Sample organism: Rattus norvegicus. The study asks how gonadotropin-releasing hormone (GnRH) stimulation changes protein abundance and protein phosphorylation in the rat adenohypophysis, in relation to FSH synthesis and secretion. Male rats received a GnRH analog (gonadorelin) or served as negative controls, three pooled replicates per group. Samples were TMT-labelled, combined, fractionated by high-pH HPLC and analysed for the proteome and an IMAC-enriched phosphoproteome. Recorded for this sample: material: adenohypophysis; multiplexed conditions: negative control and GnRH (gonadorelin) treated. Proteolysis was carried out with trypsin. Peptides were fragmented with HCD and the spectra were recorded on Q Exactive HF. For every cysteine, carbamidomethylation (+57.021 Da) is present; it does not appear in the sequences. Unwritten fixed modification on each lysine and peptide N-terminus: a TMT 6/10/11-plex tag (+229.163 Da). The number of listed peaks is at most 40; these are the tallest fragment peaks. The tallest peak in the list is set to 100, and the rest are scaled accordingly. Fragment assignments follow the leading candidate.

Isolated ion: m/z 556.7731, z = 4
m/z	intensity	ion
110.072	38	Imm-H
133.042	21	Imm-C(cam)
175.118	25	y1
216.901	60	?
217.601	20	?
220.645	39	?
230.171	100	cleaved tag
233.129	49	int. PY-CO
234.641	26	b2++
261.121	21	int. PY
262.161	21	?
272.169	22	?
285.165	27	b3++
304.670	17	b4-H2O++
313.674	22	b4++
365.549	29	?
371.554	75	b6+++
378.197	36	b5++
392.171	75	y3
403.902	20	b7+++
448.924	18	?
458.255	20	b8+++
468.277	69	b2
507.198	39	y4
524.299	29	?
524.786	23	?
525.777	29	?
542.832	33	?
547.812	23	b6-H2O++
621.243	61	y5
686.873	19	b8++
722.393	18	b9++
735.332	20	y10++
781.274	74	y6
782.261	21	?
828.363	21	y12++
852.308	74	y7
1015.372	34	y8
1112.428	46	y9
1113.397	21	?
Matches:
1. THTGEKPYACNDCGR | 0.99
Molecular formula: C86[13C]8H148N26[15N]2O30S2
Precursor error: +3.0 ppm
Explained intensity: 75%
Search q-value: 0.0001
Protein: Zinc finger protein 672 (Znf672, Q642B2)
Position in protein: 251-265
Taxon: Rattus norvegicus